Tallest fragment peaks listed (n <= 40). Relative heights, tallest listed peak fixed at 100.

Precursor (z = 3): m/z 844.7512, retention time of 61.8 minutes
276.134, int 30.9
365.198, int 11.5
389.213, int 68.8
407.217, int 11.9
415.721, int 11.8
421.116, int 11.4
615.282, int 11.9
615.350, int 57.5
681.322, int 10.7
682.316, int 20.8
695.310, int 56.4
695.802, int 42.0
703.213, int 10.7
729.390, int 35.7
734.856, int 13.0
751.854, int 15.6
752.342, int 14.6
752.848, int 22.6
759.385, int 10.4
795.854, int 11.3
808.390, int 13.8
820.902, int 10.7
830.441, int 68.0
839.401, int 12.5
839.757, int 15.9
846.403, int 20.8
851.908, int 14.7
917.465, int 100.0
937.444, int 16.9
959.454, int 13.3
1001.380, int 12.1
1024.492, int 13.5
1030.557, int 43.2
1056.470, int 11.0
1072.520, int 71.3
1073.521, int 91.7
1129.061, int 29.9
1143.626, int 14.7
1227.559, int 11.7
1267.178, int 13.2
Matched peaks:
276.134 → b2
365.198 → y6²⁺
389.213 → b3
407.217 → y7-NH3²⁺
415.721 → y7²⁺
615.350 → y5
695.310 → b11²⁺
729.390 → y6
751.854 → b12²⁺
808.390 → b13²⁺
830.441 → y7
851.908 → b14²⁺
917.465 → y8
959.454 → b16²⁺
1030.557 → y9
1072.520 → y18²⁺
1129.061 → y19²⁺
1143.626 → y10
Shortlist:
1. FQLPDWHTNSYLLSTNAQLQR, probability 0.90
Modifications: none; Share of listed intensity explained: 62%; Bond coverage: 8 of 20; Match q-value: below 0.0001; Order taken from the database: F1-Q2, P4-Y11, A17-R21

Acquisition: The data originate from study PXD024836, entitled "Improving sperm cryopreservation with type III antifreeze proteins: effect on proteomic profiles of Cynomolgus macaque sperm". Sample conditions: organism: Macaca fascicularis; material: sperm. Proteolysis: trypsin. Note that the instrument was timsTOF Pro.